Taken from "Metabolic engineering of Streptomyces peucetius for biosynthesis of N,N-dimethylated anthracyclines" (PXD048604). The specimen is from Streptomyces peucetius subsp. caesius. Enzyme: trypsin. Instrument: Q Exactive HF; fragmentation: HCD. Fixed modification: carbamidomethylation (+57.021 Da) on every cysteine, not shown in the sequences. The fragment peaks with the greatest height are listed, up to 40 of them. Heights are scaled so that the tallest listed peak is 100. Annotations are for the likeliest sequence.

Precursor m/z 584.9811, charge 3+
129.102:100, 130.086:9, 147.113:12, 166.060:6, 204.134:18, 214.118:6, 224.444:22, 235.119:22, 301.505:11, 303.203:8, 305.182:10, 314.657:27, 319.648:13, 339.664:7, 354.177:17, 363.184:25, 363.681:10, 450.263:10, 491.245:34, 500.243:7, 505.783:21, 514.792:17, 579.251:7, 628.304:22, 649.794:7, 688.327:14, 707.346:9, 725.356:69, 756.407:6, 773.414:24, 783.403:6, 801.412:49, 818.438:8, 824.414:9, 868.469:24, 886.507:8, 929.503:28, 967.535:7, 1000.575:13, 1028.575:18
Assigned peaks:
m/z 147.113: y1
m/z 204.134: y2
m/z 305.182: y3
m/z 491.245: y5
m/z 628.304: y6
m/z 314.657: y6++
m/z 725.356: y7
m/z 363.184: y7++
m/z 500.243: b4
m/z 688.327: b6
m/z 801.412: b7
m/z 929.503: b8
m/z 1028.575: b9
m/z 514.792: b9++
m/z 129.102: y1-H2O
m/z 130.086: y1-NH3
m/z 707.346: y7-H2O
m/z 354.177: y7-H2O++
m/z 783.403: b7-H2O
m/z 505.783: b9-H2O++
m/z 773.414: a7
m/z 1000.575: a9
m/z 235.119: int PH
m/z 579.251: int PHGETG
Putative peptide: EVRDTSLKVPHGETGK
Estimated confidence: 0.99
Runners-up: none close
Formula: C74H125N23O26 | Mass error: +2.8 ppm | Matched intensity: 78% | Protein match: DNA-directed RNA polymerase subunit beta (rpoB, A0ABY6IC83) | Protein's organism: Streptomyces peucetius | Measured neutral mass: 1751.921 Da
Probably co-isolated: AAAAALRQDVGK (2+), giving b3 214.118, y3 303.203, b9 868.469, y8 886.507, b10 967.535